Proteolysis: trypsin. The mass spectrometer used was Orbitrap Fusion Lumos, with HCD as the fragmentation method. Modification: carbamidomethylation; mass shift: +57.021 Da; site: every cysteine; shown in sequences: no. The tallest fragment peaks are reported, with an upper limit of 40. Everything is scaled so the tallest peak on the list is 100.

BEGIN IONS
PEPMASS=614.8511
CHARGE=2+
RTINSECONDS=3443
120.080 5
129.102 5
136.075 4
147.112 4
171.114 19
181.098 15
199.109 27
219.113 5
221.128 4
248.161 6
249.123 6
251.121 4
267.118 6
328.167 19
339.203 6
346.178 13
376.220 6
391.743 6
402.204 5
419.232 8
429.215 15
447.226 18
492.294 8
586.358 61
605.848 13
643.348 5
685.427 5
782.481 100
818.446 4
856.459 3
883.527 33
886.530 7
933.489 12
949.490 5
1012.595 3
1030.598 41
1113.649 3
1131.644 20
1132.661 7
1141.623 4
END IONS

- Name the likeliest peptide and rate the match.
  PTFTPVPIQTK
Estimated probability: 99%

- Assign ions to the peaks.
  120.08 (imm F); 129.10 (y(1)-H2O); 147.11 (y(1)); 171.11 (a(2)); 181.10 (b(2)-H2O); 199.11 (b(2)); 221.13 (int. TF-CO); 248.16 (y(2)); 249.12 (int. TF); 328.17 (b(3)-H2O); 339.20 (int. PIQ); 346.18 (b(3)); 376.22 (y(3)); 391.74 (y(7)^2); 419.23 (a(4)); 429.22 (b(4)-H2O); 447.23 (b(4)); 586.36 (y(5)); 605.85 (precursor-H2O^2); 643.35 (b(6)); 685.43 (y(6)); 782.48 (y(7)); 883.53 (y(8)); 1012.60 (y(9)-H2O); 1030.60 (y(9)); 1131.64 (y(10))

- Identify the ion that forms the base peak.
  mz=782.481; ion=y(7); description=the last 7 residues (PVPIQTK), charge 1+